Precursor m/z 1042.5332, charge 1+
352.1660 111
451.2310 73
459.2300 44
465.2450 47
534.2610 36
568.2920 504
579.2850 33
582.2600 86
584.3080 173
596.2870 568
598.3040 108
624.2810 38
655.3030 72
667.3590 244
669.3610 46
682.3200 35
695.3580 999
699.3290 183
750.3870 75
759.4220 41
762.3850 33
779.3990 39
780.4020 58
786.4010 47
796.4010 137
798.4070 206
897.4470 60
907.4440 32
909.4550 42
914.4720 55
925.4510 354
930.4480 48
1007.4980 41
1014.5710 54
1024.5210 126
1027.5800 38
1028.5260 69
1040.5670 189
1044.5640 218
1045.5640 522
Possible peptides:
- LMVDHVTEV: firm, 99%
Theoretical neutral mass: 1041.5165 Da; Error: +9.1 ppm; Backbone bonds with an ion: 7 of 8; Measured neutral mass: 1041.526 Da; Residues whose order the peaks leave open: L1-M2
Annotated peaks:
b6: 695.36
b5: 596.29
a5: 568.29
b8: 925.45
a6: 667.36
y7: 798.41
y6: 699.33
y5: 584.31
b7: 796.40
precursor-H2O: 1024.52
int. VDH: 352.17
int. VDHV: 451.23
a8: 897.45
y7-H2O: 780.40
b4: 459.23
b8-H2O: 907.44

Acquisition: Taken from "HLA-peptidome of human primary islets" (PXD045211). Sample species: Homo sapiens. Conditions of this sample: material: pancreatic islets; clinical group: non-diabetic donor; treatment: none (untreated); extract: HLA class I-bound peptides (W6/32 immunoprecipitation). Prep note: protease digestion skipped. Source instrument: timsTOF SCP.